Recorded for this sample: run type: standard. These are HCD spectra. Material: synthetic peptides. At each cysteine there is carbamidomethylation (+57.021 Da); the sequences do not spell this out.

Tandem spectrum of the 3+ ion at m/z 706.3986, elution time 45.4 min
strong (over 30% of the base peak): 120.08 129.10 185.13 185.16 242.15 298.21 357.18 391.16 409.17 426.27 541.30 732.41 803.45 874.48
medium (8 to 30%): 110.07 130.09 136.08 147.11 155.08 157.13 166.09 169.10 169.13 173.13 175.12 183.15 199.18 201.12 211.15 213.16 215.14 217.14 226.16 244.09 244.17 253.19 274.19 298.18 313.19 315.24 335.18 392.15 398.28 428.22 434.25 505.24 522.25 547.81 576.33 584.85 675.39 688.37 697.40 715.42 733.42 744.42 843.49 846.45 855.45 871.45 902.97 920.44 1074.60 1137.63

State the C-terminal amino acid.
Lysine (K)

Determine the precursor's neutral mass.
The calculation (m/z − 1.00728) × 3 returns 2116.174 Da.

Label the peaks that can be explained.
ion	m/z
y1	147.11
y3	335.18
y4	434.25
y7	675.39
y8	732.41
y9	803.45
y10	874.48
y12	1074.60
b2	213.16
b4	398.28
b7	715.42
b8	843.49
y1-18	129.10
y1-17	130.09
b7-18	697.40
a2	185.16
internal GAL	242.15
internal LAAG	313.19
Y immonium	136.08

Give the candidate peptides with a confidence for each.
VLGKGPYQLSSLAAGGALVGMK 99%

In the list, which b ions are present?
b2, b4, b7 and b8.

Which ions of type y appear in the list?
y1, y3, y4, y7, y8, y9, y10 and y12.